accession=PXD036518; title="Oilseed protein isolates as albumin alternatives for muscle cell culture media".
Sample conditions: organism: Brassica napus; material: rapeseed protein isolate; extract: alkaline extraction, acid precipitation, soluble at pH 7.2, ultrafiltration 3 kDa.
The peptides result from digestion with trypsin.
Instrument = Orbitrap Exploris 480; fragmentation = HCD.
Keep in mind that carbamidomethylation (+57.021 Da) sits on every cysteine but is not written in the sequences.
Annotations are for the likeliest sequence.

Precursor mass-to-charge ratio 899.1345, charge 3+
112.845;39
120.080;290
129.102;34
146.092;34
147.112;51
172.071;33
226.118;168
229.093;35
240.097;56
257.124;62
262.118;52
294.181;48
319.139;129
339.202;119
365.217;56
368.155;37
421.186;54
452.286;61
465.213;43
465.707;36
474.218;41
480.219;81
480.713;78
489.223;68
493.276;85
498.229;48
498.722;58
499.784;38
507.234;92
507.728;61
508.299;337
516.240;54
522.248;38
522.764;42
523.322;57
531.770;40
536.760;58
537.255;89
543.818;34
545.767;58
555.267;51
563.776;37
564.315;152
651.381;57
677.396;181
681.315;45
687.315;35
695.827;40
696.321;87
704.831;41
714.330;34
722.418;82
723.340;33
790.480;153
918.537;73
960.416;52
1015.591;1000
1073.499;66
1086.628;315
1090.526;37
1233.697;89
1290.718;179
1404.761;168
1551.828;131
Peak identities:
147.112 → y1 +K
294.181 → y2 +F
365.217 → y3 +A
493.276 → y4 +Q
564.315 → y5 +A
677.396 → y6 +L
339.202 → y6^2+
790.480 → y7 +I
918.537 → y8 +Q
1015.591 → y9 +P
508.299 → y9^2+
1086.628 → y10 +A
543.818 → y10^2+
1233.697 → y11 +F
1290.718 → y12 +G
1404.761 → y13 +N
1551.828 → y14 +F
257.124 → b2 +QQ
516.240 → b7^2+
129.102 → y1-H2O
499.784 → y9-NH3^2+
240.097 → b2-NH3
368.155 → b3-NH3
507.234 → b7-H2O^2+
507.728 → b7-NH3^2+
563.776 → b8-H2O^2+
723.340 → b11-NH3^2+
172.071 → int(NG)
226.118 → int(PQ)
229.093 → int(NN)
262.118 → int(FN)
319.139 → int(FNG)
452.286 → int(PQIL)
523.322 → int(PQILA)
651.381 → int(PQILAQ)
120.080 → imm(F)
Proposed sequence: QQQK(hex)QNNIFNGFAPQILAQAFK
ID confidence: probable, 90%
Theoretical neutral mass: 2694.3766 Da | Matched intensity: 76% | Observed mass: 2694.382 Da